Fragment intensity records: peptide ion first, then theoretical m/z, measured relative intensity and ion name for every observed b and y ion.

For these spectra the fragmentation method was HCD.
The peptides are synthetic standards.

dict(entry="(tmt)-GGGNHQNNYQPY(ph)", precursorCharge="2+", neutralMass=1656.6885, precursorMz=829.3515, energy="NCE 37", mz=np.array([262.048, 359.100, 390.701, 447.723, 504.744, 515.278, 586.276, 650.305, 652.336, 780.395, 894.438, 1008.481, 1171.544, 1299.603]), height=np.array([2, 100, 10, 9, 18, 63, 14, 4, 16, 60, 31, 38, 7, 6]), assignment=["y1", "y2", "b6²⁺", "b7²⁺", "b8²⁺", "b4", "b9²⁺", "b10²⁺", "b5", "b6", "b7", "b8", "b9", "b10"])

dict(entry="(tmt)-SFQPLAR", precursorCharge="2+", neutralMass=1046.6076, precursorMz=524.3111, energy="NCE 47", mz=np.array([175.119, 246.156, 317.202, 359.240, 456.293, 464.271, 584.352, 592.329, 689.382, 731.420, 802.466]), height=np.array([100, 12, 41, 3, 25, 62, 3, 92, 4, 5, 4]), assignment=["y1", "y2", "b1", "y3", "y4", "b2", "y5", "b3", "b4", "y6", "b5"])

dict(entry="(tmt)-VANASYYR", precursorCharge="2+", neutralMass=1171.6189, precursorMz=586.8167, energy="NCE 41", mz=np.array([175.119, 329.239, 338.182, 400.276, 514.319, 585.356, 659.315, 672.388, 773.358, 835.451, 844.395, 998.514]), height=np.array([100, 27, 7, 21, 45, 37, 7, 63, 16, 22, 38, 18]), assignment=["y1", "b1", "y2", "b2", "b3", "b4", "y5", "b5", "y6", "b6", "y7", "b7"])

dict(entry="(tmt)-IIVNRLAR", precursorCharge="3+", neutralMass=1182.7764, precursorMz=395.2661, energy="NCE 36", mz=np.array([175.119, 180.124, 246.156, 258.174, 315.196, 343.254, 359.240, 364.730, 413.279, 421.272, 456.338, 469.821, 505.340, 515.341, 555.407, 629.384, 669.450, 728.453, 841.537]), height=np.array([82, 1, 35, 6, 4, 100, 35, 8, 28, 30, 87, 6, 9, 31, 18, 2, 8, 4, 4]), assignment=["y1", "y3²⁺", "y2", "y4²⁺", "y5²⁺", "b1", "y3", "y6²⁺", "b5²⁺", "y7²⁺", "b2", "b6²⁺", "b7²⁺", "y4", "b3", "y5", "b4", "y6", "y7"])

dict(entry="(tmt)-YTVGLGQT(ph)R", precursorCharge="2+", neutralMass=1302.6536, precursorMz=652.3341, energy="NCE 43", mz=np.array([175.119, 393.234, 494.281, 593.350, 650.371, 763.455, 820.477, 948.535]), height=np.array([64, 63, 64, 28, 100, 25, 22, 5]), assignment=["y1", "b1", "b2", "b3", "b4", "b5", "b6", "b7"])

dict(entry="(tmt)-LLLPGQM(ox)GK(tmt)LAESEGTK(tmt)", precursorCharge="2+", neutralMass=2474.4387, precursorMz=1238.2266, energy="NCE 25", mz=np.array([343.254, 376.276, 456.338, 534.345, 569.422, 750.419, 851.555, 863.521, 879.462, 950.499, 954.019, 971.558, 998.591, 1010.561, 1050.592, 1063.583, 1067.103, 1477.863, 1726.034]), height=np.array([8, 7, 23, 18, 100, 16, 4, 3, 5, 10, 55, 5, 5, 20, 5, 5, 18, 6, 5]), assignment=["b1", "y1", "b2", "y3", "b3", "y5", "b6", "b12²⁺", "y6", "y7", "y14²⁺", "b14²⁺", "b7", "y15²⁺", "b16²⁺", "y8", "y16²⁺", "y10", "b12"])

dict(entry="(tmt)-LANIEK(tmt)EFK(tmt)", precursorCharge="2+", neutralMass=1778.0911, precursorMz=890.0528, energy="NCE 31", mz=np.array([343.254, 376.276, 414.291, 505.326, 523.344, 528.334, 564.363, 569.847, 626.389, 628.884, 641.418, 652.387, 683.411, 702.419, 718.929, 770.461, 1009.645, 1127.719, 1138.687, 1251.771, 1256.761, 1365.814, 1403.830, 1436.851]), height=np.array([100, 75, 64, 59, 94, 68, 12, 16, 12, 42, 49, 43, 35, 38, 74, 76, 82, 32, 81, 38, 77, 67, 43, 99]), assignment=["b1", "y1", "b2", "y4²⁺", "y2", "b3", "b6²⁺", "y5²⁺", "y6²⁺", "b7²⁺", "b4", "y3", "y7²⁺", "b8²⁺", "y8²⁺", "b5", "y4", "b6", "y5", "y6", "b7", "y7", "b8", "y8"])

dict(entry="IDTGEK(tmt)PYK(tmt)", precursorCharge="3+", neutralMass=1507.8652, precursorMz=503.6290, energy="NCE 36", mz=np.array([229.118, 318.700, 330.166, 376.276, 497.328, 539.339, 561.850, 590.361, 636.392, 640.884, 698.398, 873.488]), height=np.array([26, 18, 3, 37, 35, 25, 10, 34, 100, 64, 53, 4]), assignment=["b2", "y3²⁺", "b3", "y1", "y4²⁺", "y2", "y5²⁺", "y6²⁺", "y3", "y7²⁺", "y8²⁺", "b6"])

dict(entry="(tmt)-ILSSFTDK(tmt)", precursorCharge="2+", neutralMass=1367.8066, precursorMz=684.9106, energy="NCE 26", mz=np.array([343.254, 376.276, 456.338, 491.303, 543.370, 592.350, 630.402, 739.419, 777.471, 826.451, 878.518, 913.483, 993.545, 1026.567]), height=np.array([67, 100, 41, 8, 21, 15, 12, 12, 9, 21, 5, 38, 66, 56]), assignment=["b1", "y1", "b2", "y2", "b3", "y3", "b4", "y4", "b5", "y5", "b6", "y6", "b7", "y7"])

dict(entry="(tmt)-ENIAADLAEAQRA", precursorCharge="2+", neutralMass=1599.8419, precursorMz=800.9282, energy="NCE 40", mz=np.array([246.156, 359.213, 374.215, 445.252, 473.256, 574.294, 586.340, 645.331, 657.377, 728.414, 756.404, 758.416, 843.441, 873.442, 944.480, 956.525, 1015.517, 1027.562, 1128.601, 1156.605, 1227.642, 1242.644, 1355.700]), height=np.array([7, 49, 20, 51, 62, 6, 33, 8, 30, 13, 4, 77, 100, 12, 16, 14, 18, 13, 7, 9, 4, 14, 2]), assignment=["y2", "b1", "y3", "y4", "b2", "y5", "b3", "y6", "b4", "b5", "b12²⁺", "y7", "b6", "y8", "y9", "b7", "y10", "b8", "y11", "b9", "b10", "y12", "b11"])

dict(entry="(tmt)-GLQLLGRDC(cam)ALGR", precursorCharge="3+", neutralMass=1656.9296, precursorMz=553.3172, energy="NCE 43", mz=np.array([175.119, 232.140, 287.192, 345.224, 400.276, 416.262, 424.214, 452.725, 484.316, 509.267, 528.334, 541.830, 565.809, 576.292, 621.845, 629.838, 641.418, 657.364, 686.380, 691.319, 713.906, 742.416, 754.502, 811.524, 1242.683]), height=np.array([48, 15, 17, 8, 43, 13, 2, 4, 7, 4, 100, 19, 6, 43, 26, 5, 40, 13, 4, 19, 6, 10, 8, 4, 2]), assignment=["y1", "y2", "b1", "y3", "b2", "y4", "y7²⁺", "y8²⁺", "b7²⁺", "y9²⁺", "b3", "b8²⁺", "y10²⁺", "y5", "b9²⁺", "y11²⁺", "b4", "b10²⁺", "y12²⁺", "y6", "b11²⁺", "b12²⁺", "b5", "b6", "b9"])

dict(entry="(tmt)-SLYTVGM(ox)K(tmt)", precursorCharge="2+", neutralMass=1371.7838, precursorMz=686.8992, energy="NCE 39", mz=np.array([317.202, 376.276, 430.286, 523.311, 580.333, 593.350, 679.401, 694.397, 780.449, 793.466, 850.487, 943.512, 997.523, 1056.596]), height=np.array([100, 48, 80, 5, 12, 56, 22, 53, 5, 25, 18, 3, 2, 1]), assignment=["b1", "y1", "b2", "y2", "y3", "b3", "y4", "b4", "y5", "b5", "b6", "y6", "b7", "y7"])

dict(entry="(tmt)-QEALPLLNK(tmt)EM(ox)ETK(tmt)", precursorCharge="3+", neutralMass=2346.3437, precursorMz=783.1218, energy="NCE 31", mz=np.array([358.229, 376.276, 477.323, 487.271, 558.308, 606.366, 671.393, 733.461, 753.401, 768.445, 797.982, 838.987, 881.529, 882.444, 895.529, 931.047, 936.021, 994.613, 995.568]), height=np.array([33, 22, 22, 44, 44, 11, 89, 100, 11, 11, 44, 78, 22, 11, 22, 22, 11, 11, 33]), assignment=["b1", "y1", "y2", "b2", "b3", "y3", "b4", "b9²⁺", "y4", "b5", "b10²⁺", "y10²⁺", "b6", "y5", "y11²⁺", "y12²⁺", "b12²⁺", "b7", "y13²⁺"])